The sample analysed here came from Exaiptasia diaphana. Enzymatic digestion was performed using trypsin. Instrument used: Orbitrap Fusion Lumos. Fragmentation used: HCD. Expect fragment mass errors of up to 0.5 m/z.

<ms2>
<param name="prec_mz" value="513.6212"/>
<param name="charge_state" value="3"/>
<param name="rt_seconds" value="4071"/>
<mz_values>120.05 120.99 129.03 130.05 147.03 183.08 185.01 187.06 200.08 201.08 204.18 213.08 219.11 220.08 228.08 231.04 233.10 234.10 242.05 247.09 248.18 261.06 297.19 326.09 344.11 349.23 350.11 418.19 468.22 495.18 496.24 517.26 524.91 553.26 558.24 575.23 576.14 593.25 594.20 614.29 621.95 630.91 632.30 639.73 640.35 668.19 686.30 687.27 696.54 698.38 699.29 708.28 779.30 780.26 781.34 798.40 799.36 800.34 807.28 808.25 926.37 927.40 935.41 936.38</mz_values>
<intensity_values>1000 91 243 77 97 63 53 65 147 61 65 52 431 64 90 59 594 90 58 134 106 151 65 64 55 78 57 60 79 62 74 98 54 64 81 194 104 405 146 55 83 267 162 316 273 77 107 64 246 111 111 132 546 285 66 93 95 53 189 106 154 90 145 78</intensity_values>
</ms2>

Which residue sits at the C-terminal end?
Lysine [K].

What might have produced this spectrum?
FLETLKVDPFTTK - 99%

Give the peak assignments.
ion	m/z
y1	147.03
y3	349.23
y4	496.24
y5	593.25
y5++	297.19
y6	708.28
y7	807.28
y8	935.41
y8++	468.22
y9++	524.91
y11++	639.73
y12++	696.54
b2	261.06
y1-H2O	129.03
y2-NH3	231.04
y11-H2O++	630.91
a2	233.10
y10++ or y5-H2O	575.23
imm F	120.05
y5 isotope	594.20
y7 isotope	808.25
y8 isotope	936.38

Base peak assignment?
Identity of m/z 120.05: imm F - the immonium ion of phenylalanine.

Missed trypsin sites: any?
The peptide has 1, after K6.

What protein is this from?
Serine hydroxymethyltransferase (A0A913XLG8), residues 437 to 449.